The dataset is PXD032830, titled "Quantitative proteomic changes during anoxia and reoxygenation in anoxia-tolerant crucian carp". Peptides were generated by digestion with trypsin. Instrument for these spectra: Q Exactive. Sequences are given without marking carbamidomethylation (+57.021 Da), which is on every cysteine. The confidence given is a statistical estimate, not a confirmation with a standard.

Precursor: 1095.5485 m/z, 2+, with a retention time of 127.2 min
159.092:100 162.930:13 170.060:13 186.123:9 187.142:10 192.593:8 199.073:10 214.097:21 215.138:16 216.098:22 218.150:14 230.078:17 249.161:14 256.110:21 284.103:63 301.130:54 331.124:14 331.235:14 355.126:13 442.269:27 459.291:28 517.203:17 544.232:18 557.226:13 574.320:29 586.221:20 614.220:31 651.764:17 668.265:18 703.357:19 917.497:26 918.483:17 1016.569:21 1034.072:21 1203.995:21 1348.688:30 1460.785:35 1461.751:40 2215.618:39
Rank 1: WNTDNVLTTEVTLEDQLAK (0.99)
Theoretical neutral mass: 2189.0852 Da
Bond coverage: 10 of 18
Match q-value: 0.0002
Measured neutral mass: 2189.082 Da
Peak annotations: 159.092: imm(W), 284.103: b2-NH3, 301.130: b2, 1460.785: y13, 614.220: b5-NH3, 574.320: y5, 459.291: y4, 442.269: y4-NH3, 917.497: y8, 216.098: int(NT), 1016.569: y9, 703.357: y6, 517.203: b4, 230.078: int(DN), 215.138: int(LT), 331.235: y3, 218.150: y2, 331.124: int(NTD), 187.142: int(LT-CO)